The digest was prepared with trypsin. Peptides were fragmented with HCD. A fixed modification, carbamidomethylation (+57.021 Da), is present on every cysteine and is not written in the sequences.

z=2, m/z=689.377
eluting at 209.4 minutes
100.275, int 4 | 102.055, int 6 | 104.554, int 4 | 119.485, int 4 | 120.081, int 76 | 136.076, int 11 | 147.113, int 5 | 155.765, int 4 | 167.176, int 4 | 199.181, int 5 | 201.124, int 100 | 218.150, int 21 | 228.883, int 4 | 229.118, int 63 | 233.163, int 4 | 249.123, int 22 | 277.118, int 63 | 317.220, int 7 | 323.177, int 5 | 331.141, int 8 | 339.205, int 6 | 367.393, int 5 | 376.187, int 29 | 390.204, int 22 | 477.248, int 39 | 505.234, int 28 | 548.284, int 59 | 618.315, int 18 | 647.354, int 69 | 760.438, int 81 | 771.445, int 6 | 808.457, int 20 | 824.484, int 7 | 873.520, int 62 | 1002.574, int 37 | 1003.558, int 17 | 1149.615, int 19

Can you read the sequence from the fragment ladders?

Neutral mass 1376.739 Da (precursor m/z 689.377, 2+).

y ladder, read from the C-terminal end, beginning with water plus a proton (19.018):
y1 147.113: +128.095 = K
y2 218.150: +71.037 = A
y3 317.220: +99.070 = V
y4 477.248: +160.028 = C(+57.02)
y5 548.284: +71.036 = A
y6 647.354: +99.070 = V
y7 760.438: +113.084 = L/I
y8 873.520: +113.082 = L/I
y9 1002.574: +129.054 = E
Final y -> MH+: 375.17 = unidentified residues

b-ion ladder, read starting at the N-terminus, from a single proton (1.007):
b2 229.118: +228.111 = possibly D + L/I, or E + V, or M + P (order not shown)
b3 376.187: +147.069 = F
b4 505.234: +129.047 = E
b5 618.315: +113.081 = L/I

Result: [gap 228.111]FELLVACVAK, incomplete where a mass is shown. L stands for leucine or isoleucine, which have the same mass.

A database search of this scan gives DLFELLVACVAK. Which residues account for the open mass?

The gap of 228.111 is DL, calculated 228.111.
The peptide's calculated mass is 1376.737 Da.

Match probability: 99%
Fragment annotation: y(1) 147.11; y(2) 218.15; y(3) 317.22; y(4) 477.25; y(5) 548.28; y(6) 647.35; y(7) 760.44; y(8) 873.52; y(9) 1002.57; y(10) 1149.62; b(2) 229.12; b(3) 376.19; b(4) 505.23; b(5) 618.32; a(2) 201.12; int FE-CO 249.12; int FE 277.12; int VAC 331.14; int LFE 390.20; imm E 102.06; imm F 120.08